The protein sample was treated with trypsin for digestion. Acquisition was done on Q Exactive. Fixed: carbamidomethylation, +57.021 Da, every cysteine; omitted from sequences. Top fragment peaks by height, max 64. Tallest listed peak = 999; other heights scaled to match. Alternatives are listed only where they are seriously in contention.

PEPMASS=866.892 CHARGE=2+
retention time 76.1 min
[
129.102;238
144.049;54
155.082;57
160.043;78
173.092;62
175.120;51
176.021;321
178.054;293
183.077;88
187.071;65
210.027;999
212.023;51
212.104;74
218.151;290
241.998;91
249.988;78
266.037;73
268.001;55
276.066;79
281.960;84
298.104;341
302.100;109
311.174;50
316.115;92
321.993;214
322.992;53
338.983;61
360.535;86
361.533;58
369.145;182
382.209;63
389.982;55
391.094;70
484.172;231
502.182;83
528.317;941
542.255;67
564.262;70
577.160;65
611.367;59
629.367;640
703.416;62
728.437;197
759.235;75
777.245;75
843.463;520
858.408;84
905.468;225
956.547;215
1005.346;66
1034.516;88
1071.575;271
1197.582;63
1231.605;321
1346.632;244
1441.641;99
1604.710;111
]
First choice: EADADCDLDVTPNVAK
Confidence in the match: 99%
Formula: C70H113N19O30S; Matched intensity: 60%; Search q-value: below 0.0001; Precursor neutral mass: 1731.769 Da
Ions assigned:
[
129.102;238 [y1-H2O]
144.049;54 [unassigned]
155.082;57 [unassigned]
160.043;78 [unassigned]
173.092;62 [a2]
175.120;51 [unassigned]
176.021;321 [unassigned]
178.054;293 [unassigned]
183.077;88 [b2-H2O]
187.071;65 [AD internal]
210.027;999 [unassigned]
212.023;51 [unassigned]
212.104;74 [PN internal]
218.151;290 [y2]
241.998;91 [unassigned]
249.988;78 [unassigned]
266.037;73 [unassigned]
268.001;55 [unassigned]
276.066;79 [DC internal]
281.960;84 [unassigned]
298.104;341 [b3-H2O]
302.100;109 [DAD internal]
311.174;50 [PNV internal]
316.115;92 [b3]
321.993;214 [unassigned]
322.992;53 [unassigned]
338.983;61 [unassigned]
360.535;86 [unassigned]
361.533;58 [unassigned]
369.145;182 [b4-H2O]
382.209;63 [PNVA internal]
389.982;55 [unassigned]
391.094;70 [DCD internal]
484.172;231 [b5-H2O]
502.182;83 [b5]
528.317;941 [y5]
542.255;67 [unassigned]
564.262;70 [unassigned]
577.160;65 [unassigned]
611.367;59 [unassigned]
629.367;640 [y6]
703.416;62 [unassigned]
728.437;197 [y7]
759.235;75 [b7-H2O]
777.245;75 [b7]
843.463;520 [y8]
858.408;84 [unassigned]
905.468;225 [unassigned]
956.547;215 [y9]
1005.346;66 [b9]
1034.516;88 [unassigned]
1071.575;271 [y10]
1197.582;63 [unassigned]
1231.605;321 [y11]
1346.632;244 [y12]
1441.641;99 [unassigned]
1604.710;111 [unassigned]
]